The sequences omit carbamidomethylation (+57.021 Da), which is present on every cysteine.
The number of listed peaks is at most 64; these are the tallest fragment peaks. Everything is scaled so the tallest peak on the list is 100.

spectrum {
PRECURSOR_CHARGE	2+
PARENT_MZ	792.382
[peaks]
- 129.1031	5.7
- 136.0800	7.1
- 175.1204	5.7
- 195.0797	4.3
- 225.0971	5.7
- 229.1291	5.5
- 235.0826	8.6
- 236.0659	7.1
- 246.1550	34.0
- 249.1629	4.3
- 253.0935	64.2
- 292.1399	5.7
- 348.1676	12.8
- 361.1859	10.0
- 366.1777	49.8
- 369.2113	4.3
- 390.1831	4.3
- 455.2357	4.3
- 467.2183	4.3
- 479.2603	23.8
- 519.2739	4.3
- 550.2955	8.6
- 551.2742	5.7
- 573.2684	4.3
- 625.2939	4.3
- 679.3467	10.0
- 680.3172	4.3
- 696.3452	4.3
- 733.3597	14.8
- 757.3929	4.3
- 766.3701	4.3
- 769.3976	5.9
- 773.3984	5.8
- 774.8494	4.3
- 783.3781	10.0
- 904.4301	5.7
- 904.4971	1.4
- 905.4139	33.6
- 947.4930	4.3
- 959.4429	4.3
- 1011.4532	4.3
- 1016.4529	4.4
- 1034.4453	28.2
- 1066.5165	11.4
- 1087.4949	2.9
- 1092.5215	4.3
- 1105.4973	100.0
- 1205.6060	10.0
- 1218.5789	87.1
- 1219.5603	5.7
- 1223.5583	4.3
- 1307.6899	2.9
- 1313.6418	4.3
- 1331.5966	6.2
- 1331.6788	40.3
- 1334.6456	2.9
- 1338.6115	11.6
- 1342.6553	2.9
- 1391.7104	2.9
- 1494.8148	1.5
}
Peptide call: DHLLAEGDCVLDAR [high]
Modifications: only the fixed ones; Elemental formula: C65H106N20O24S; Theoretical neutral mass: 1582.7410 Da; Share of listed intensity explained: 77%
Fragment assignments: 175.1204 -> y1 | 225.0971 -> a2 | 229.1291 -> y2-17 | 235.0826 -> b2-18 | 246.1550 -> y2 | 253.0935 -> b2 | 348.1676 -> b3-18 | 361.1859 -> y3 | 366.1777 -> b3 | 479.2603 -> b4 | 550.2955 -> b5 | 679.3467 -> b6 | 733.3597 -> y6 | 783.3781 -> parent-18^2 | 905.4139 -> y8 | 1016.4529 -> y9-18 | 1034.4453 -> y9 | 1087.4949 -> y10-18 | 1105.4973 -> y10 | 1218.5789 -> y11 | 1223.5583 -> b11 | 1313.6418 -> y12-18 | 1331.6788 -> y12 | 1338.6115 -> b12

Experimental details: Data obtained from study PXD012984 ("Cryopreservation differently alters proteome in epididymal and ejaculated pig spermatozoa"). The origin of the sample is Sus scrofa domesticus. Conditions of this sample: material: spermatozoa. Digestion was done with trypsin. Mass spectrometer: TripleTOF 5600.